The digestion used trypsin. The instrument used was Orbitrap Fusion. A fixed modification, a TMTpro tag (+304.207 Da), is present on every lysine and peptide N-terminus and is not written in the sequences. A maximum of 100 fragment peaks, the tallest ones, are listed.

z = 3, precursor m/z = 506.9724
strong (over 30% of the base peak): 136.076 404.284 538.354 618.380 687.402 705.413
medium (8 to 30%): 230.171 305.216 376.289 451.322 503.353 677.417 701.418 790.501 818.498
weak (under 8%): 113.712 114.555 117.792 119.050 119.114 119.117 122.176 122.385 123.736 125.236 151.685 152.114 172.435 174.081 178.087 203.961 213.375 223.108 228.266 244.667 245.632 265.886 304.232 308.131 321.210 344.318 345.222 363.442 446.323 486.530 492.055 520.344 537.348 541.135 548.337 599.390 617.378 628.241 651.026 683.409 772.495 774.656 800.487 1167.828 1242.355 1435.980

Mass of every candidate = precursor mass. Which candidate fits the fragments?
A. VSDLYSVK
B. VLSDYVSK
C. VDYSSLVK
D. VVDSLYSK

The peptide is VVDSLYSK (D). Tally of matched b and y ions: 3 for A, 4 for B, 2 for C and 8 for D.

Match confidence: confident, 99%
Assigned peaks: 136.076 [imm(Y)]; 305.216 [whole tag]; 376.289 [a1+]; 404.284 [b1+]; 451.322 [y1+]; 503.353 [b2+]; 520.344 [y2-H2O+]; 538.354 [y2+]; 618.380 [b3+]; 677.417 [a4+]; 683.409 [y3-H2O+]; 687.402 [b4-H2O+]; 701.418 [y3+]; 705.413 [b4+]; 790.501 [a5+]; 800.487 [b5-H2O+]; 818.498 [b5+]